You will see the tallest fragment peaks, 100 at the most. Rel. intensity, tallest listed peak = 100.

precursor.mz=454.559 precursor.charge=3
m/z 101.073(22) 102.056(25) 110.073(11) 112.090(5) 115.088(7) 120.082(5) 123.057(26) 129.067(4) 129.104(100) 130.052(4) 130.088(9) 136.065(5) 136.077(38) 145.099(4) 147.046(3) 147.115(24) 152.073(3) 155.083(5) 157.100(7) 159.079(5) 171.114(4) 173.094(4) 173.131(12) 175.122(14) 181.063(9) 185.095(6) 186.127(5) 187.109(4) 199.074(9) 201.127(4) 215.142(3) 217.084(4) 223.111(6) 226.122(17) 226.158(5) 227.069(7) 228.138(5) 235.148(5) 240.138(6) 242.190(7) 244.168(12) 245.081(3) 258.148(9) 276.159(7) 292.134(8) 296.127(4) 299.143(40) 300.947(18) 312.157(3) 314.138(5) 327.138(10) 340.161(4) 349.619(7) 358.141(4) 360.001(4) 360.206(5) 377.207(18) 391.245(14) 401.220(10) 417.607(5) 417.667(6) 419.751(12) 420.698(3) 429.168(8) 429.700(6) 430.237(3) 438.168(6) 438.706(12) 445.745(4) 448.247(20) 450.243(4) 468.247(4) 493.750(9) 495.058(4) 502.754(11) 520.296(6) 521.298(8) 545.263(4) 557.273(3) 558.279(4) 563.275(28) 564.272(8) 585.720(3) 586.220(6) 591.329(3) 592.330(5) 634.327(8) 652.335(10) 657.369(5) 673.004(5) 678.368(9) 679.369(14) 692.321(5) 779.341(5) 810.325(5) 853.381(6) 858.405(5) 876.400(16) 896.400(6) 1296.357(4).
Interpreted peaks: 147.115 y1, 276.159 y2, 377.207 y3, 448.247 y4, 563.275 y5, 692.321 y6, 779.341 y7, 876.400 y8, 438.706 y8(2+), 502.754 y9(2+), 245.081 b2, 129.104 y1-18, 130.088 y1-17, 258.148 y2-18, 430.237 y4-18, 545.263 y5-18, 858.405 y8-18, 429.700 y8-18(2+), 493.750 y9-18(2+), 227.069 b2-18, 340.161 b3-18, 468.247 b4-18, 652.335 b6-18, 896.400 b8-18, 102.056 a1, 217.084 a2, 296.127 int(PSE-18), 314.138 int(PSE), 429.168 int(PSED)
Matches:
1) EDLKPSEDATEK, confident, 99%
Mods: none
Formula: C56H92N14O25
Intensity explained: 40%
Cleavages seen: 10 of 11
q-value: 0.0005
Organism: Leuconostoc gelidum
Measured neutral mass: 1360.655 Da

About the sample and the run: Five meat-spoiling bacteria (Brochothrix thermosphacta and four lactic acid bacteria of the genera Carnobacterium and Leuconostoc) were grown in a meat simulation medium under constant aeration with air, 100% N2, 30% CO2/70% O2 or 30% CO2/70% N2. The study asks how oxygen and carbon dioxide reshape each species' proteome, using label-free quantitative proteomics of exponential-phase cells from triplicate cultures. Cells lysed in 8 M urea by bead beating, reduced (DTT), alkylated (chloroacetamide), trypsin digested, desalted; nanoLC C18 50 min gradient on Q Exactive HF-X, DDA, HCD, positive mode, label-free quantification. Sample details: material: bacterial cells; medium: meat simulation medium; time: exponential growth phase. Protein digestion was performed with trypsin. Recorded with HCD fragmentation (instrument: Q Exactive HF-X).